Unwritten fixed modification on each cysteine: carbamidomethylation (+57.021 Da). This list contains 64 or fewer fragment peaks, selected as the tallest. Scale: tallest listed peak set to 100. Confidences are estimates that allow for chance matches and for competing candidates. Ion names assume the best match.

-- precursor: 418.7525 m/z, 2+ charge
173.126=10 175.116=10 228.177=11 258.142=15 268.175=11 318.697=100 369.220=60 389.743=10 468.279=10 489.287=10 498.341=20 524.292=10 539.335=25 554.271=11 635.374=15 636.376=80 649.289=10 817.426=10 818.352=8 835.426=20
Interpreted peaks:
175.12: y1 +R
539.34: y5
636.38: y6 +P
318.70: y6^2+
369.22: b4
468.28: b5 +V
173.13: a2
Match: SLPAVPPR
P(correct): 0.99
Elemental formula: C38H65N11O10
Matched intensity: 64%
Protein match: Plasmalemma vesicle-associated protein (Plvap, Q91VC4)
Organism: Mus musculus
Measured neutral mass: 835.490 Da
Residues whose order the peaks leave open: S1-L2

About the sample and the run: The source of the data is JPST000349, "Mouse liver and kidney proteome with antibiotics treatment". Sample origin: Mus musculus. Experimental condition: material: kidney. Proteolysis: trypsin. For these measurements the instrument was TripleTOF 5600.